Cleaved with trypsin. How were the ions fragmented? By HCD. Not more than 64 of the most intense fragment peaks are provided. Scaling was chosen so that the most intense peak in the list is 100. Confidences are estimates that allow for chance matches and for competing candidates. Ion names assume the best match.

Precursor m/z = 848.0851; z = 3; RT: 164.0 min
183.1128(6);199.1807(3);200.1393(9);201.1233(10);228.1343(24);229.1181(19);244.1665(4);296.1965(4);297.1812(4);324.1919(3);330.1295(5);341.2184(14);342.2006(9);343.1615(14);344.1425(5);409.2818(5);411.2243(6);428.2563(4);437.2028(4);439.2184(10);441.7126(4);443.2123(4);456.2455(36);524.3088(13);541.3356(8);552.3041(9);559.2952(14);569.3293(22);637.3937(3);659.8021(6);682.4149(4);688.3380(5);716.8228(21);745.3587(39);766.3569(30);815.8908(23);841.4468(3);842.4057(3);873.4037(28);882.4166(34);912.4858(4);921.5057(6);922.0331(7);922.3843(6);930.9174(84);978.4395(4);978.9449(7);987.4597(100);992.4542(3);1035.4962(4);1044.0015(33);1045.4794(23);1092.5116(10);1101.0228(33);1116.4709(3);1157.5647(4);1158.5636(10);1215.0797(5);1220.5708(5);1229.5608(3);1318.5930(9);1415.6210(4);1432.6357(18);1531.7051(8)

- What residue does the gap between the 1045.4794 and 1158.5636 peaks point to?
  Difference 113.0842, in line with leucine or isoleucine (L/I) (residue mass 113.0841).

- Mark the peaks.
  559.30 (y5), 688.34 (y6 +E), 745.36 (y7 +G), 882.42 (y8 +H), 441.71 (y8++), 1045.48 (y9 +Y), 1158.56 (y10 +L), 1318.59 (y11 +C[Carbamidomethyl]), 659.80 (y11++), 1432.64 (y12 +N), 716.82 (y12++), 1531.71 (y13 +V), 766.36 (y13++), 815.89 (y14++ +V), 873.40 (y15++ +N[Deamidated]), 930.92 (y16++ +D), 987.46 (y17++ +L), 1044.00 (y18++ +L), 1101.02 (y19++ +N), 1157.56 (y20++ +I), 1215.08 (y21++ +D), 229.12 (b2 +LD), 342.20 (b3 +I), 456.25 (b4 +N), 569.33 (b5 +L), 682.41 (b6 +L), 1415.62 (y12-NH3), 978.94 (y17-NH3++), 1035.50 (y18-NH3++), 1092.51 (y19-NH3++), 324.19 (b3-H2O), 439.22 (b4-NH3), 552.30 (b5-NH3), 201.12 (a2), 541.34 (a5), 842.41 (parent-NH3+++), 200.14 (int(IN-CO)), 228.13 (int(IN)), 330.13 (int(DN[Deamidated]V)), 341.22 (int(INL)), 343.16 (int(DIN)), 344.14 (int(LDN[Deamidated])), 443.21 (int(LDN[Deamidated]V))

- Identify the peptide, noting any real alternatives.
  LDINLLDN[Deamidated]VVNC[Carbamidomethyl]LYHGEGAQQR - very strong, 99%

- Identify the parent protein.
  Exportin-1 (XPO1, O14980), residues 23 to 44.

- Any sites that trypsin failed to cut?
  Count: 0.

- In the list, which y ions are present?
  y5, y6, y7, y8, y9, y10, y11, y12, y13, y14, y15, y16, y17, y18, y19, y20 and y21.